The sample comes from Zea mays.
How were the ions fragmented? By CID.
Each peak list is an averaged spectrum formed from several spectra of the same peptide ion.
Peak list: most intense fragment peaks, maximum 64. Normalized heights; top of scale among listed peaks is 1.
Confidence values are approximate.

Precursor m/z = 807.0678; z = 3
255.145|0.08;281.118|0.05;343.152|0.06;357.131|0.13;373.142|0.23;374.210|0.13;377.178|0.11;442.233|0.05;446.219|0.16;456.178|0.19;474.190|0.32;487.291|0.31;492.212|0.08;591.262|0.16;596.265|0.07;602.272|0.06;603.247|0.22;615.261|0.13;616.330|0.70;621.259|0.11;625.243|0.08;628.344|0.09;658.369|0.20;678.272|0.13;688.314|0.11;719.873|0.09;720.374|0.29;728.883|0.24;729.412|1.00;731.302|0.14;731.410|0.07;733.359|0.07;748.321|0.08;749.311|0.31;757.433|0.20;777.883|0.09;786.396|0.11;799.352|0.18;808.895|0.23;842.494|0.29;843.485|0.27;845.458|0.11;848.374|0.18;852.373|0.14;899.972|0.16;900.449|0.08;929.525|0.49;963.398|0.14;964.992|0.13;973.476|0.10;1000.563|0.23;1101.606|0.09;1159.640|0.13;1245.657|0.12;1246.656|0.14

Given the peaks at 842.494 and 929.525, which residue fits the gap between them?
Difference 87.031, in line with serine (S) (residue mass 87.032).

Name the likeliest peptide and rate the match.
DAWTFGAVDPNSGTASLLELAQR (99%)

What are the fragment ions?
- 343.152: internal-GAVD
- 373.142: b3
- 374.210: y3
- 377.178: internal-TFGA
- 456.178: b4-H2O
- 474.190: b4
- 487.291: y4
- 492.212: internal-WTFG
- 603.247: b5-H2O
- 616.330: y5
- 621.259: b5
- 678.272: b6
- 719.873: y14-H2O^2+
- 720.374: y14-NH3^2+
- 728.883: y14^2+
- 729.412: y6
- 731.302: b7-H2O
- 749.311: b7
- 777.883: y15-NH3^2+
- 786.396: y15^2+
- 842.494: y7
- 843.485: y7 M+1
- 848.374: b8
- 899.972: y18^2+
- 929.525: y8
- 963.398: b9
- 964.992: y19-NH3^2+
- 973.476: y19^2+
- 1000.563: y9
- 1101.606: y10
- 1245.657: y12
- 1246.656: y12 M+1

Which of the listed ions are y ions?
y3, y4, y5, y6, y7, y8, y9, y10, y12, y14, y15, y18 and y19.

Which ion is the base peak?
For m/z 729.412, the assignment is y6: the last 6 residues (LELAQR), charge 1+.